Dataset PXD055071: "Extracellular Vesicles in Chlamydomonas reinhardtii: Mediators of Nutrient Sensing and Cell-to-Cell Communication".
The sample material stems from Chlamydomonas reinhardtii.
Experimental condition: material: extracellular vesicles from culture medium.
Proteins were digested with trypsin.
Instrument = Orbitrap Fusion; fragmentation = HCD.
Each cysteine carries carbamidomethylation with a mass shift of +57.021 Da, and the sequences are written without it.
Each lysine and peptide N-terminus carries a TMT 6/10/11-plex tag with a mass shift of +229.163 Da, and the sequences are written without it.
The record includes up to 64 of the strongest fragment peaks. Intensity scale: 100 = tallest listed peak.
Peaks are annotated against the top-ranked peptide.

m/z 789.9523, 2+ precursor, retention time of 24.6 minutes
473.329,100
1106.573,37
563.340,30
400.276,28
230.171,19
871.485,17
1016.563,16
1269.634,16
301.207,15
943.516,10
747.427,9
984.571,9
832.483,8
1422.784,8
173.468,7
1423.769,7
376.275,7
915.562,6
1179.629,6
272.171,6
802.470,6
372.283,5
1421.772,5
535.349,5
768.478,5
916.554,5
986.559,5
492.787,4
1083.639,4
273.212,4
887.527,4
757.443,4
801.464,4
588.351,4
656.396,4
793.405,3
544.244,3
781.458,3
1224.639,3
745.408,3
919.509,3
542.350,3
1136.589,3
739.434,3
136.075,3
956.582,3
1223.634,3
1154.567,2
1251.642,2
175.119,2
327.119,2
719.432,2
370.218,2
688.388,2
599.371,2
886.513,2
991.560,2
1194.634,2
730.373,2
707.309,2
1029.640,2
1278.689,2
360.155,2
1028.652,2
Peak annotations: none
Sequence: no peptide assigned